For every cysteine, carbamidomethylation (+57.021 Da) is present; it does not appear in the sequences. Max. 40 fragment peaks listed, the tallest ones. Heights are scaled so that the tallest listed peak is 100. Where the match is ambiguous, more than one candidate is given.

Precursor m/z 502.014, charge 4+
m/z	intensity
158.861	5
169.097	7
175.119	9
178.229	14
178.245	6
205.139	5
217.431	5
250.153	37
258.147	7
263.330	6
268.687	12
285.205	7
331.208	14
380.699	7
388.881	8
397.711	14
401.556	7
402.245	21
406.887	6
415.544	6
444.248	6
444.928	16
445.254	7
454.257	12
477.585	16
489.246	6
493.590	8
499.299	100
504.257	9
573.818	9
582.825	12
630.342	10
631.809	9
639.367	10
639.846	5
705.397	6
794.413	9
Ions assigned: 175.119 y1, 331.208 y3, 402.245 y4, 499.299 y5, 250.153 y5^2, 630.342 y6, 285.205 b2, 631.809 b10^2, 794.413 b7-H3PO4, 397.711 b7-H3PO4^2, 454.257 b8-H3PO4^2, 582.825 b10-H3PO4^2, 639.367 b11-H3PO4^2, 169.097 int PA
Candidate peptides:
1) RKPS(ph)LDDLKELMPAVGR 0.99
Mods: phosphorylation on S4 | Theoretical neutral mass: 2004.0227 Da | Backbone bonds with an ion: 7 of 16 | From protein: Probable E3 ubiquitin-protein ligase HERC4 (Herc4, Q6PAV2) | Species: Mus musculus | Residues whose order the peaks leave open: R1-K2, P3-E10, V15-G16

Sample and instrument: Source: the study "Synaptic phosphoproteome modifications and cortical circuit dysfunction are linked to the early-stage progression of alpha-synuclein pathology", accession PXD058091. organism=Mus musculus. Conditions of this sample: strain: C57; material: sensorimotor cortex homogenate; treatment: alpha-synuclein preformed fibrils; time: 3 months post-injection; extract: phosphopeptide enrichment (PolyMAC). Protease: trypsin. Note that the data were acquired on Orbitrap Fusion Lumos with HCD fragmentation.